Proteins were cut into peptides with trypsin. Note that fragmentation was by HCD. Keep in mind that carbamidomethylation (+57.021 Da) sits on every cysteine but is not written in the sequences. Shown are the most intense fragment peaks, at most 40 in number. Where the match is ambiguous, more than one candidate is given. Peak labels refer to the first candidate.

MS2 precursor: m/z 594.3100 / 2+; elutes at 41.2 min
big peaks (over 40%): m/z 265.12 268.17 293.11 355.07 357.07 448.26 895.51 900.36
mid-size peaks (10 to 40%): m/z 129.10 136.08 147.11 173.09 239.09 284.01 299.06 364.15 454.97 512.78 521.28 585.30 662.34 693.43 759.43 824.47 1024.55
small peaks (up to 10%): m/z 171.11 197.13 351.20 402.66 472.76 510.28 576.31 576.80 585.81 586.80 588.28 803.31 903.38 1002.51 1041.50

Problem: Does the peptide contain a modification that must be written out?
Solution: None to report.

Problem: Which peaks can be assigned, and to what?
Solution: 147.11 (y1 +K), 351.20 (y3 +GF), 693.43 (y6 +TKL), 824.47 (y7 +M), 895.51 (y8 +A), 448.26 (y8 2+), 1024.55 (y9 +E), 512.78 (y9 2+), 293.11 (b2 +YE), 364.15 (b3 +A), 1041.50 (b9), 129.10 (y1-H2O), 265.12 (a2), 585.30 (parent-H2O 2+), 171.11 (int. LG), 136.08 (immonium Y)

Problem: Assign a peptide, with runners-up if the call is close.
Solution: YEAMTKLGFK (prob. 0.99)

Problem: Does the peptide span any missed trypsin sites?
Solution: Number missed: 1, directly after K6.